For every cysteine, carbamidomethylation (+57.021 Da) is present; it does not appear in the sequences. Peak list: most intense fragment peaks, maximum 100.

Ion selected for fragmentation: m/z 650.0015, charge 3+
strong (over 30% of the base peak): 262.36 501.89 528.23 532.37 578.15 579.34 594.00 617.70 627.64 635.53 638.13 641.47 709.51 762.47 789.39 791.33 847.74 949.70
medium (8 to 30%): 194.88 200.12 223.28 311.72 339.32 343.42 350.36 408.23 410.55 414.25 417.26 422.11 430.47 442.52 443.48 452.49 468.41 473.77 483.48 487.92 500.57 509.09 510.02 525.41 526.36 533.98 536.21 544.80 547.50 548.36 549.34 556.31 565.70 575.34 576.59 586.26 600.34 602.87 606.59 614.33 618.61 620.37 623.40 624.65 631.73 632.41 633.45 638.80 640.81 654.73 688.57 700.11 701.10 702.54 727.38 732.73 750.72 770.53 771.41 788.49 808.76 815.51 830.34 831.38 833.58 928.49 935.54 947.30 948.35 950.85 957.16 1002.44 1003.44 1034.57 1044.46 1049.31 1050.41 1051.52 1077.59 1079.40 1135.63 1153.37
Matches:
1. VHLPVDQGGVLATEN[+0.9840]QNR (50%)
2. VHLPVDQGGVLATENQ[+0.9840]NR (35%)
3. VHLPVDQGGVLATENQN[+0.9840]R (10%)
The peaks do not settle the modification site.
Observed mass: 1946.983 Da
Fragment assignments, assuming the first:
b12++	594.00
b10++	501.89
y6	762.47
y4	532.37
b7	789.39
b13-H2O++ or y12-H2O++	635.53
y7	833.58
b9++	452.49
y3	417.26
b3	350.36

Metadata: Species: Serendipita vermifera MAFF 305830. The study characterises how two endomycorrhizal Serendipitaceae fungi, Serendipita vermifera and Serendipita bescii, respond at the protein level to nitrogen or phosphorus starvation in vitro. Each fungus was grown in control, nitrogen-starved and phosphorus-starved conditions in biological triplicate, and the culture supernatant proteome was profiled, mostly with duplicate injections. The digesting enzyme was trypsin. Fragment tolerance: 0.5 m/z.